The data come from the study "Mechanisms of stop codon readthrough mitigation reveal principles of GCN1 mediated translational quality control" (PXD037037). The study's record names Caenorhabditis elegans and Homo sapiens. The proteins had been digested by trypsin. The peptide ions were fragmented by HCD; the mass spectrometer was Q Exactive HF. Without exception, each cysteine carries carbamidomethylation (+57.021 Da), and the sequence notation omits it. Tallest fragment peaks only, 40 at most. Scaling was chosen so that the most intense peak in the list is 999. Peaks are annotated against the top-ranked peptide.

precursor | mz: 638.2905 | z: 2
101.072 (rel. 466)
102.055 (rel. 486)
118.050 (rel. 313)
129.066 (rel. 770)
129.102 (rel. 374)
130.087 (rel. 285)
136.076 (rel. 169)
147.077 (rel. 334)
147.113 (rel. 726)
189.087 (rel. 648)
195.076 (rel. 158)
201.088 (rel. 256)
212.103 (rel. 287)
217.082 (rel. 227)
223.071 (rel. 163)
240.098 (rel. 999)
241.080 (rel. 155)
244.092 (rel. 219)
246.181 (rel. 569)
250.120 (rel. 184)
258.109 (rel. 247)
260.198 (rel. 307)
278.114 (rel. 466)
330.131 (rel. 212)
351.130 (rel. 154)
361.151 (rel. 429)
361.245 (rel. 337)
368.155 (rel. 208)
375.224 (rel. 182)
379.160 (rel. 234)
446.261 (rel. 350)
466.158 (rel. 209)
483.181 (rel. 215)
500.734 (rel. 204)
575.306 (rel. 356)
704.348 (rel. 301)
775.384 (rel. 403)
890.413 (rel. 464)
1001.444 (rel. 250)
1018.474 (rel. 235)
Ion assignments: 240.10 is b2-H2O, 147.11 is y1, 246.18 is y2, 102.06 is a1, 101.07 is immonium Q, 890.41 is y8, 775.38 is y7, 129.10 is y1-H2O, 575.31 is y5, 446.26 is y4, 704.35 is y6, 130.09 is y1-NH3, 201.09 is internal-AE, 1001.44 is y9-NH3, 258.11 is b2, 1018.47 is y9, 244.09 is internal-QD, 483.18 is b4-H2O, 330.13 is internal-AEE, 368.16 is b3-H2O, 500.73 is y9-H2O++, 375.22 is y3, 241.08 is b2-NH3
Leading candidate: EQQDAEEAEVK
Conf.: firm, 99%
Formula: C51H82N14O24
Precursor error: +3.0 ppm
Explained intensity: 60%
From protein: Brix domain-containing protein (lpd-6, O44991)
Taxon: Caenorhabditis elegans
Precursor neutral mass: 1274.566 Da
Order taken from the database: E1-Q2